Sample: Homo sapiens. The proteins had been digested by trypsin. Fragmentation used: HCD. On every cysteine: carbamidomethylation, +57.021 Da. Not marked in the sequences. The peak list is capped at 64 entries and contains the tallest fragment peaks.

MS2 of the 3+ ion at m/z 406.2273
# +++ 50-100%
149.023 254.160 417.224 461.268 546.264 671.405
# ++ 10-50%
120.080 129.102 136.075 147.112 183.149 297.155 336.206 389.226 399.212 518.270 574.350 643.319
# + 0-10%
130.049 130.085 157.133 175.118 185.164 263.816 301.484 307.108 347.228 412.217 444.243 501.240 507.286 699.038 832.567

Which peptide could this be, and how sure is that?
RPYEPINSIK, confident, 99%

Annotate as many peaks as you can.
147.11 y1, 347.23 y3, 461.27 y4, 574.35 y5, 671.41 y6, 336.21 y6++, 254.16 b2, 417.22 b3, 546.26 b4, 643.32 b5, 129.10 y1-H2O, 130.09 y1-NH3, 444.24 y4-NH3, 399.21 b3-H2O, 389.23 a3, 518.27 a4, 412.22 int PINS, 136.08 imm(Y)